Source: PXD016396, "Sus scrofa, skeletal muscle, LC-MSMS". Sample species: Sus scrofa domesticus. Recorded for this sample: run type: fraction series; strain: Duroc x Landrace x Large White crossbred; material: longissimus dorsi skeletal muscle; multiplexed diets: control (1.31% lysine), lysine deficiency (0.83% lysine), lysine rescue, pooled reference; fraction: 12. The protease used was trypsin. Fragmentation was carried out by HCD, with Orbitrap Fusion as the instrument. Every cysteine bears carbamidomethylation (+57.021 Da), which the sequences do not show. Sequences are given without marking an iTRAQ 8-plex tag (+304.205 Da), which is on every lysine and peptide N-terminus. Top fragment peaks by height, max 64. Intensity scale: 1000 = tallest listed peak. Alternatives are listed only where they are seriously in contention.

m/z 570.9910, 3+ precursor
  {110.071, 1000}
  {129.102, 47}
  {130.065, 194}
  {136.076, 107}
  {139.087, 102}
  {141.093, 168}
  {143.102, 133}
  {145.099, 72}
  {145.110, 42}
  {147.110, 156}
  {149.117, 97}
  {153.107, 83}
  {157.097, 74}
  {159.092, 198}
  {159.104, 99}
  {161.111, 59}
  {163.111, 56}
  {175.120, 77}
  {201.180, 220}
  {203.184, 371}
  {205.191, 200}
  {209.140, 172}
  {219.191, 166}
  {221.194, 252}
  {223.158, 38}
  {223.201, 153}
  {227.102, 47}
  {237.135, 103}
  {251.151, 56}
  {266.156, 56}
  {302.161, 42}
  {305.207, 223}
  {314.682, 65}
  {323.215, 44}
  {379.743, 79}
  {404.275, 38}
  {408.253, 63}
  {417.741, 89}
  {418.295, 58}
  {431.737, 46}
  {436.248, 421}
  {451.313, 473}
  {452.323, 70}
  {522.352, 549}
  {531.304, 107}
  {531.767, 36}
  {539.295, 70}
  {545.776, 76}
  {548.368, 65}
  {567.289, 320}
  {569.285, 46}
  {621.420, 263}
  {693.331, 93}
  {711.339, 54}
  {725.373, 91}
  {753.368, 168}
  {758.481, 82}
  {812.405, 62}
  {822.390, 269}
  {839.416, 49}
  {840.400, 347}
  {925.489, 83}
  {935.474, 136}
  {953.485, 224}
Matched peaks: 451.313 y1; 522.352 y2; 621.420 y3; 758.481 y4; 379.743 y4++; 436.248 b1; 567.289 b2; 753.368 b3; 840.400 b4; 953.485 b5; 545.776 b6++; 822.390 b4-H2O; 935.474 b5-H2O; 408.253 a1; 539.295 a2; 725.373 a3; 812.405 a4; 925.489 a5; 209.140 internal-HV-CO; 237.135 internal-HV; 251.151 internal-LH; 110.071 imm H; 159.092 imm W
Top hit: MMWSLHVAK
Match probability: 0.99
Chemical formula: C64[13C]14H127N19[15N]2O17S2
Calculated monoisotopic mass: 1709.9571 Da
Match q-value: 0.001
Neutral mass: 1709.951 Da
Order taken from the database: none